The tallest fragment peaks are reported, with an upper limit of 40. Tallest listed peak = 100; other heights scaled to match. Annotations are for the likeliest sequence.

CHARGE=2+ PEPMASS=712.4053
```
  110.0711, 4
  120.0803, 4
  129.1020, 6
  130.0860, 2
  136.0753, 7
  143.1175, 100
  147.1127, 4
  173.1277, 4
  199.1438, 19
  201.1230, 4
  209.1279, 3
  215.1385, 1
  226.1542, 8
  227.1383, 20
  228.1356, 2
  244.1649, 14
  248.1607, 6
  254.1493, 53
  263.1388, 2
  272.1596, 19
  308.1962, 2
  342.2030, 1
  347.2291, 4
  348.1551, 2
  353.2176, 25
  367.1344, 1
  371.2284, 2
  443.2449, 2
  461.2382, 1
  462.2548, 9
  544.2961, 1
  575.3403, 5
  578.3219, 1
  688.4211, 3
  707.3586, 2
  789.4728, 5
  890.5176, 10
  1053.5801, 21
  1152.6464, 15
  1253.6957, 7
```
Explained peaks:
ion	m/z
y1	147.11
y2	248.16
y3	347.23
y4	462.25
y5	575.34
y6	688.42
y7	789.47
y8	890.52
y9	1053.58
y10	1152.65
y11	1253.70
b2	272.16
b3	371.23
y1-H2O	129.10
y1-NH3	130.09
b2-H2O	254.15
b3-H2O	353.22
a1	143.12
a2	244.16
int TV-CO	173.13
int TV	201.12
int TL	215.14
int VY	263.14
int LID	342.20
Y immonium	136.08
Proposed peptide: (+57.02)-LTVYTTLIDVTK
Confidence: strong
PTMs: carbamidomethylation on the N-terminus
Molecular formula: C65H110N14O21
Calculated mass: 1422.7970 Da
Precursor error: -0.7 ppm
Matched intensity: 82%
Bond coverage: 11 of 11
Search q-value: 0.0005
Residues whose order the peaks leave open: none

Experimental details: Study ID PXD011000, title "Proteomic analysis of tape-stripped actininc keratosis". The material is from Homo sapiens. Conditions of this sample: material: tape-stripped skin stratum corneum; clinical group: actinic keratosis. Enzyme used for proteolysis: trypsin. Instrument = Q Exactive; fragmentation = HCD.